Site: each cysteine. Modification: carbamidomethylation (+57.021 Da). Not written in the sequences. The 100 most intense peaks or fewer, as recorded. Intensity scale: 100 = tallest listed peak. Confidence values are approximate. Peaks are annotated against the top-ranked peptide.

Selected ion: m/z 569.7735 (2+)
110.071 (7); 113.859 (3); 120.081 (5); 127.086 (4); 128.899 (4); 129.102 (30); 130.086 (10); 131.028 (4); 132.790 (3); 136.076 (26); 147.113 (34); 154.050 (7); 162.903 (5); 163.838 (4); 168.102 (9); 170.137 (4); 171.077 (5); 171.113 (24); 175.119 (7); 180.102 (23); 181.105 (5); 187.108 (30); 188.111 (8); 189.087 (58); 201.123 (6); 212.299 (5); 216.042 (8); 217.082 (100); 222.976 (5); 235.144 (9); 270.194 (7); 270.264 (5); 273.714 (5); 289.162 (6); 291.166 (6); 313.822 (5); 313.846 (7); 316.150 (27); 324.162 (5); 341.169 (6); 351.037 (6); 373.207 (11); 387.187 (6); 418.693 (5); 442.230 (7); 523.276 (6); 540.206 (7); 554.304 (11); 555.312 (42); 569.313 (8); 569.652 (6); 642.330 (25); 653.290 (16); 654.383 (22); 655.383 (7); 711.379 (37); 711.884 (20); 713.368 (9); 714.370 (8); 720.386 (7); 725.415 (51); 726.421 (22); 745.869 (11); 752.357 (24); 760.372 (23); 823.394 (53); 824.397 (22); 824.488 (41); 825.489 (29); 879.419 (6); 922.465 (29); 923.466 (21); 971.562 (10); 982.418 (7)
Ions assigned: y1 = 147.11; y3 = 373.21; y4 = 540.21; y5 = 653.29; y6 = 752.36; y7 = 823.39; y8 = 922.47; b2 = 217.08; b3 = 316.15; b4 = 387.19; y1-H2O = 129.10; y1-NH3 = 130.09; y4-H3PO4 = 442.23; y5-H3PO4 = 555.31; y6-H3PO4 = 654.38; y7-H3PO4 = 725.42; y8-H3PO4 = 824.49; a2 = 189.09; int. VA = 171.11; y6-H3PO4 13C = 655.38; y7-H3PO4 13C = 726.42; y7 13C = 824.40; y8-H3PO4 13C = 825.49; y8 13C = 923.47
ID: SEVAVLS[Phospho]PEK
Assignment confidence: 99%
Close rivals: none
Elemental formula: C46H80N11O20P; Explained intensity: 61%

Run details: Conditions of this sample: run type: standard; material: synthetic phosphopeptide library; library pool: 2. The sample consists of synthetic peptides.